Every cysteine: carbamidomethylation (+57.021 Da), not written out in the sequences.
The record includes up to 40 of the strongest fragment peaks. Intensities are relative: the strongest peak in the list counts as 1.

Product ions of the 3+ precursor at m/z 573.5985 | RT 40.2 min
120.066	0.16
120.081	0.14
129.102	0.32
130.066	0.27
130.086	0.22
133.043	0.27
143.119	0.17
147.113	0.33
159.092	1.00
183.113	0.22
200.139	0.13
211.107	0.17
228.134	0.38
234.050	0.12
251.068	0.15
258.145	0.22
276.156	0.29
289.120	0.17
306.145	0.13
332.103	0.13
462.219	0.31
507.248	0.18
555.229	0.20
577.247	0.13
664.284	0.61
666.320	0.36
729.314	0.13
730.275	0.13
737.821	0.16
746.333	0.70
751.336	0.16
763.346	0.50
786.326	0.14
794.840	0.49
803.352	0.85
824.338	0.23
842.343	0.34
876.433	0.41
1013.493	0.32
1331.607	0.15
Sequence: INCGNFHLVSDGEEK
Match probability: 0.99
Mods: only the fixed ones | Molecular formula: C72H111N21O26S | Bond coverage: 11 of 14 | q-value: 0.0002 | Species: Aspergillus oryzae | Neutral mass: 1717.774 Da | Residues the ladder does not order: G4-F6, G12-E13
Assignments: 147.11: y1, 276.16: y2, 462.22: y4, 577.25: y5, 664.28: y6, 763.35: y7, 876.43: y8, 1013.49: y9, 507.25: y9^2, 666.32: y12^2, 746.33: y13^2, 803.35: y14^2, 228.13: b2, 129.10: y1-H2O, 130.09: y1-NH3, 258.15: y2-H2O, 130.07: y2-NH3^2, 737.82: y13-NH3^2, 794.84: y14-NH3^2, 211.11: b2-NH3, 200.14: a2, 332.10: int(NCG), 120.08: imm(F), 133.04: imm(C(cam))

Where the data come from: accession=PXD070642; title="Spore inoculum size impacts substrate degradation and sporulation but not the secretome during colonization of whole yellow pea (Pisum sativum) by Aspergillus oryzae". The study's record names Lathyrus oleraceus and Aspergillus oryzae RIB40. Proteins were proteolysed with trypsin. The experiment used Orbitrap Exploris 480 as its mass spectrometer.